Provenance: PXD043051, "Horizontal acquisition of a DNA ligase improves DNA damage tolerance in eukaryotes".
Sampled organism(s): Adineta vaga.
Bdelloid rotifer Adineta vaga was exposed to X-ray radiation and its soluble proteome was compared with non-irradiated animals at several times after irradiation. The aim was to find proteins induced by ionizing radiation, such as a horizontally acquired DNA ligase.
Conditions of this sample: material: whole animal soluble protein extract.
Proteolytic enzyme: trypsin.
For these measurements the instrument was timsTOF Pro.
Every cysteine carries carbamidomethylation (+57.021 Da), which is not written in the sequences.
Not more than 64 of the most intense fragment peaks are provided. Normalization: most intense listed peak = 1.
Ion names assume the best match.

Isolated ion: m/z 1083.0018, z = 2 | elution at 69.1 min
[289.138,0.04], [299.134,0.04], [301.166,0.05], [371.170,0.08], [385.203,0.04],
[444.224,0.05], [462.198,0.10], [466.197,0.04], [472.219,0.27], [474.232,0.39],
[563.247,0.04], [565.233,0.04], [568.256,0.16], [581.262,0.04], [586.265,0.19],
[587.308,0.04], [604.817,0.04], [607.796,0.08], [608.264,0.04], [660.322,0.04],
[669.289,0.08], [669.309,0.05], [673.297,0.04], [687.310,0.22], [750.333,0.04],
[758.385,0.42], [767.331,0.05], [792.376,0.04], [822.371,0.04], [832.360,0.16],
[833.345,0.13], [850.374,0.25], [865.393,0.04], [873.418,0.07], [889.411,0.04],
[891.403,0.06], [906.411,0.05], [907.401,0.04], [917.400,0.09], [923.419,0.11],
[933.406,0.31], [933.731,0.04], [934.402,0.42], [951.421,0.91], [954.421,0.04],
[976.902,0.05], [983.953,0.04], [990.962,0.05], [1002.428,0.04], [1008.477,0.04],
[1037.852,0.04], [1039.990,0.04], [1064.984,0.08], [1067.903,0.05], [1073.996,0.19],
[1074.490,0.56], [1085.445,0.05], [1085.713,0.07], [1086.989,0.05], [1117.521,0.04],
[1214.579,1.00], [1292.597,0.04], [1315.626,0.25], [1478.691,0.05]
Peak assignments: 474.23 y4, 587.31 y5, 758.39 y7, 873.42 y8, 1117.52 y10, 1214.58 y11, 607.80 y11^2, 1315.63 y12, 1478.69 y13, 990.96 y17^2, 371.17 b3, 472.22 b4, 586.27 b5, 687.31 b6, 850.37 b7, 951.42 b8, 1292.60 b11, 889.41 y16-17^2, 568.26 b5-18, 832.36 b7-18, 833.35 b7-17, 933.41 b8-18, 934.40 b8-17, 444.22 a4, 1074.00 precursor-18^2, 1074.49 precursor-17^2
Proposed peptide: SPWTNTYTPPFDGNLPSDR (98%)
Modifications: none; Chemical formula: C97H137N25O32; Matched intensity: 77%; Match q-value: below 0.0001